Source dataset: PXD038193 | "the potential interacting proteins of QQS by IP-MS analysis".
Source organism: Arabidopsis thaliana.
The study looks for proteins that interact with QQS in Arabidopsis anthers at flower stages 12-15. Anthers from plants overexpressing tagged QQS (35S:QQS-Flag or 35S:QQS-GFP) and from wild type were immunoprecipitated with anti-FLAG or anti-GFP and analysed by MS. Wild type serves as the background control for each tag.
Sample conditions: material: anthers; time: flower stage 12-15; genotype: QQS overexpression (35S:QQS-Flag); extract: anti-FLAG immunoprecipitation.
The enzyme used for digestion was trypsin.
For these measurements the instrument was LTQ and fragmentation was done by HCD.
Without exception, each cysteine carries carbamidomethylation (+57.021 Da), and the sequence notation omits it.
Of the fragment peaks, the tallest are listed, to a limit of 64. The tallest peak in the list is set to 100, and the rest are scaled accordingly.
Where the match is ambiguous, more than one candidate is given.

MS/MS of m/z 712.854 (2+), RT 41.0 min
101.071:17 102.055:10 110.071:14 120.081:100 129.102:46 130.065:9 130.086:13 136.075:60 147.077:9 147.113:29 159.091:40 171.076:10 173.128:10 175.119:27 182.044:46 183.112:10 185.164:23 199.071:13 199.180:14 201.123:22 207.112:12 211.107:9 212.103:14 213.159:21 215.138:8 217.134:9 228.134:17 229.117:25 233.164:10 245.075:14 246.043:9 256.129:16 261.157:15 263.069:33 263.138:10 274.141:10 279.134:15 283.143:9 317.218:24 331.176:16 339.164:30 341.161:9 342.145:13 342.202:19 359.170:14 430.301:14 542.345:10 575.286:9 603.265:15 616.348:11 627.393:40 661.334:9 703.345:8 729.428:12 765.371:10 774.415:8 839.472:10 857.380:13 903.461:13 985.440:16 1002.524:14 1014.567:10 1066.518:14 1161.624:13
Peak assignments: 102.055 (immonium E), 120.081 (immonium F), 136.075 (immonium Y), 175.119 (y1), 212.103 (b2), 341.161 (b3-H2O), 342.145 (b3-NH3), 359.170 (b3), 661.334 (y5), 774.415 (y6), 903.461 (y7), 1002.524 (y8-CH4SO), 1066.518 (y8)
Call: NPFYEIEM[Oxidation]PIR, 85%
Modified residues: oxidation on M8
Formula: C65H97N15O19S
Intensity explained: 27%
Bond coverage: 6 of 10
Neutral mass: 1423.693 Da
Order not fixed by the main ion series: N1-P2, E7-I10